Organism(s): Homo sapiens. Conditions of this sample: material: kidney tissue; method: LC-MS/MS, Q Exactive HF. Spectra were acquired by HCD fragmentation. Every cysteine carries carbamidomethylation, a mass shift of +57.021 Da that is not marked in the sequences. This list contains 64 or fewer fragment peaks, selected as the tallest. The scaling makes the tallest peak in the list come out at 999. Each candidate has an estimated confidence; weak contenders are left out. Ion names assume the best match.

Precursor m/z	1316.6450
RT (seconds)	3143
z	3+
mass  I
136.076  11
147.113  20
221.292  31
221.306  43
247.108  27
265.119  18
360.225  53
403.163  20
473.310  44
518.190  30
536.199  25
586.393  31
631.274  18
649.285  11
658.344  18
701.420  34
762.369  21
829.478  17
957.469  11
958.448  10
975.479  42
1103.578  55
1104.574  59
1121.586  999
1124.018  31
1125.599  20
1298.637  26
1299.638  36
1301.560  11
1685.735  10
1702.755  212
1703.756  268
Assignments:
imm(Y): 136.076
y_1: 147.113
y_3: 360.225
b_3-H2O: 403.163
y_4: 473.310
internal EYQD: 536.199
y_5: 586.393
y_6: 701.420
y_7: 829.478
y_9-H2O: 1103.578
y_9-H2O+i: 1104.574
y_9: 1121.586
Assignment: YQEALARLEEEGQSLKDEMARHLQEYQDLLNVK via the M+1 peak
Estimated confidence: outside chance
Other contenders: YQEALARLEEEGQ(deam)SLKDEMARHLQEYQDLLNVK [outside chance]; YQEALARLEEEGQSLKDEMARHLQ(deam)EYQDLLNVK [outside chance]